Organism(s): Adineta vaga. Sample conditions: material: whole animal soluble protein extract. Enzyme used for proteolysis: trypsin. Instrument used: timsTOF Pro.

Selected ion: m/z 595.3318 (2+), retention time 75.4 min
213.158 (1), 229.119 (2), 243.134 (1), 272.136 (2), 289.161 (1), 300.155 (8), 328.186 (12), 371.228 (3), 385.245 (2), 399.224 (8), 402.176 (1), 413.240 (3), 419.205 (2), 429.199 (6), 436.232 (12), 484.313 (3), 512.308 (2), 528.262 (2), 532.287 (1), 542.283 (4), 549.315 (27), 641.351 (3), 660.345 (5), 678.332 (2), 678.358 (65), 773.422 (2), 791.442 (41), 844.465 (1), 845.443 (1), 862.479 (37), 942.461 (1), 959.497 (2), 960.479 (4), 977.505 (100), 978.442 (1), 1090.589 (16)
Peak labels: y2 +NR 289.16; y3 +F 436.23; y4 +I 549.32; y5 +E 678.36; y6 +L 791.44; y7 +A 862.48; y8 +D 977.51; y9 +L 1090.59; b2 +VL 213.16; b3 +D 328.19; b4 +A 399.22; b5 +L 512.31; b6 +E 641.35; y2-NH3 272.14; y3-NH3 419.21; y4-NH3 532.29; y5-H2O 660.35; y7-H2O 844.47; y8-H2O 959.50; y8-NH3 960.48; a4 371.23; a5 484.31; internal LD 229.12; internal LE 243.13; internal LDA 300.16; internal LDAL 413.24; internal DALE 429.20
Sequence: VLDALEIFNR
P(correct): 0.99
Other possibilities: none found
Mods: none
Monoisotopic mass: 1188.6503 Da
Explained intensity: 96%
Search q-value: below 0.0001